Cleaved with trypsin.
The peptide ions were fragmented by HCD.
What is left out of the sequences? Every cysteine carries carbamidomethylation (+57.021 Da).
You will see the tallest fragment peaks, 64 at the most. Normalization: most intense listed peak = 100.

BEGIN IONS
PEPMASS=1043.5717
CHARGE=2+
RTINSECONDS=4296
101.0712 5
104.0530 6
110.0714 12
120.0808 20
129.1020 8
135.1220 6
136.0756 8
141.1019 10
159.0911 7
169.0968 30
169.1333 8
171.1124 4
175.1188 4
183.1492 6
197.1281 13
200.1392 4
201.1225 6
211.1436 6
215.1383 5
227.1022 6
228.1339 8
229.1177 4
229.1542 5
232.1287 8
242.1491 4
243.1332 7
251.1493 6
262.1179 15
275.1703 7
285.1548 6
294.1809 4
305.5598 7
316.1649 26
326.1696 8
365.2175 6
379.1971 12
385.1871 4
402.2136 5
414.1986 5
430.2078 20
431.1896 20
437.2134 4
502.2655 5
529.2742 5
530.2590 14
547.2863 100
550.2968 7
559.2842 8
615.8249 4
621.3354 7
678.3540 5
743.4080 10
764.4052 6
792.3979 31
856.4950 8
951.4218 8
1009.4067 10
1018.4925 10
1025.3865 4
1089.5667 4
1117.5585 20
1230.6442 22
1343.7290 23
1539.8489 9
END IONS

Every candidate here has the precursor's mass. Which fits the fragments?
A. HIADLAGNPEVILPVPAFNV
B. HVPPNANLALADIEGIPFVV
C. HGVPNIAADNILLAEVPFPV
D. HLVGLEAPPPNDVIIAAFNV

Answer A: HIADLAGNPEVILPVPAFNV. Matches (b and y ions) = 18 for A, 0 for B, 1 for C and 3 for D.

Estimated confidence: 0.99
Annotated peaks:
110.0714  H immonium
120.0808  F immonium
141.1019  internal PA-CO
169.0968  internal PA
169.1333  internal PV-CO
183.1492  internal LP-CO
197.1281  internal PV
201.1225  internal DL-CO
211.1436  internal LP
227.1022  internal PE
229.1177  internal DL
232.1287  y(2)
242.1491  internal LAG
251.1493  b(2)
262.1179  internal FN
294.1809  internal PVP
316.1649  internal PAF
326.1696  internal PEV
365.2175  internal PVPA
379.1971  y(3)
430.2078  internal PAFN
437.2134  b(4)
530.2590  y(5)-NH3
547.2863  y(5)
550.2968  b(5)
559.2842  b(11)(2+)
615.8249  b(12)(2+)
621.3354  b(6)
678.3540  b(7)
743.4080  y(7)
764.4052  a(8)
792.3979  b(8)
856.4950  y(8)
1018.4925  b(10)
1089.5667  a(11)
1117.5585  b(11)
1230.6442  b(12)
1343.7290  b(13)
1539.8489  b(15)